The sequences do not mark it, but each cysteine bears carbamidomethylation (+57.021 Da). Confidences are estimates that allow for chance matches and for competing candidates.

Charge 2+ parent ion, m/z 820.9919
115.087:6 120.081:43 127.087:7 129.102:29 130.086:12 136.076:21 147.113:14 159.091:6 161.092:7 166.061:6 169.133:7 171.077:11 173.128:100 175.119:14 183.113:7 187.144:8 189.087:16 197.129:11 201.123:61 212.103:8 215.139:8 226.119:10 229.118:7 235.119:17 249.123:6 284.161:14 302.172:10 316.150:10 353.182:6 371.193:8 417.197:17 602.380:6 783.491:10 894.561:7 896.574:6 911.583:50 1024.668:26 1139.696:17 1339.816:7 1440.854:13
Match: TVTSLDLPVLRWLK (99%)
Precursor mass error: +1.9 ppm | Matched intensity: 73% | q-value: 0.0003
Identified fragments:
y1-H2O 129.102
y1-NH3 130.086
y1 147.113
immonium W 159.091
internal-TS-CO 161.092
internal-PV-CO 169.133
internal-TS-H2O 171.077
a2 173.128
b2-H2O 183.113
internal-TS 189.087
internal-PV 197.129
b2 201.123
internal-LD 229.118
b3-H2O 284.161
b3 302.172
internal-SLD 316.150
b4-H2O 371.193
internal-TSLD 417.197
y4 602.380
y7-NH3 894.561
y7 911.583
y8 1024.668
y9 1139.696
y11 1339.816
y12 1440.854

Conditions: Peptides were produced with trypsin as the protease. Ions fragmented via HCD.